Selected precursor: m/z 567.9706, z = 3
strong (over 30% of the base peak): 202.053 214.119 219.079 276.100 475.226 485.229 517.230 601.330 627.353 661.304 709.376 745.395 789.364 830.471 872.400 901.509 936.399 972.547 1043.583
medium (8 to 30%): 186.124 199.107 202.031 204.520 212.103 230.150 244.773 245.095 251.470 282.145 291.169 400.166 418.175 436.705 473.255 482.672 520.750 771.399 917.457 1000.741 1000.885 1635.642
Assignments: y6 601.330 | y8 830.471 | y9 901.509 | y10 972.547 | y11 1043.583 | y14^2+ 709.376 | b3 214.119 | a3 186.124 | internal-AAM(ox)Q 418.175
Top candidate: AAAAM(ox)QVAAATKPAQSAK
Probability: 90%
Alternatives: none
Mods: oxidation on M5
Theoretical neutral mass: 1700.8880 Da
Mass error: +1.2 ppm
Precursor neutral mass: 1700.890 Da
Stretches of unproven order: M5-V7, T11-K12, P13-K18
Probable co-eluting peptide: TPM(ox)QWNADR, charge 2, m/z 567.75; its peaks: b2 199.107 | y4 475.226 | y5 661.304 | y6 789.364 | y7 936.399

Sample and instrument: The sample was sourced from Chlorobaculum tepidum TLS. Recorded for this sample: material: whole cell lysate; time: 20 hours post incubation. The digest was prepared with trypsin. The spectra were recorded with HCD fragmentation.